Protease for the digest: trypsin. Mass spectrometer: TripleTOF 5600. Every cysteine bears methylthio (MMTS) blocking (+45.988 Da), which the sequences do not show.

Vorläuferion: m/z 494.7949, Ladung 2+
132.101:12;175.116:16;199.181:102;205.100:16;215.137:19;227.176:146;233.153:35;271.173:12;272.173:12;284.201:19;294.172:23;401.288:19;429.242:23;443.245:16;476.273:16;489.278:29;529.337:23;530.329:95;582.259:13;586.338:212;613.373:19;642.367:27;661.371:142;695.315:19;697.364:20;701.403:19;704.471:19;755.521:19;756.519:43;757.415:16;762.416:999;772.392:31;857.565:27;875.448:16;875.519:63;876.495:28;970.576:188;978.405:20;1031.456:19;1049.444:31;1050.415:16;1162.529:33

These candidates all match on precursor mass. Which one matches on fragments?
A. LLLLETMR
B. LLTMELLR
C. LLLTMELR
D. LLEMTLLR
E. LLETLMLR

LLTMELLR, labeled B. The matched b and y ions number 4 for A, 8 for B, 5 for C, 6 for D and 5 for E.

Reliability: 99%
Fragment matches: 175.12 -> y1, 199.18 -> a2, 215.14 -> internal LT, 227.18 -> b2, 271.17 -> y2-NH3, 401.29 -> y3, 429.24 -> y7-H2O 2+, 530.33 -> y4, 661.37 -> y5, 701.40 -> b6, 762.42 -> y6, 875.52 -> y7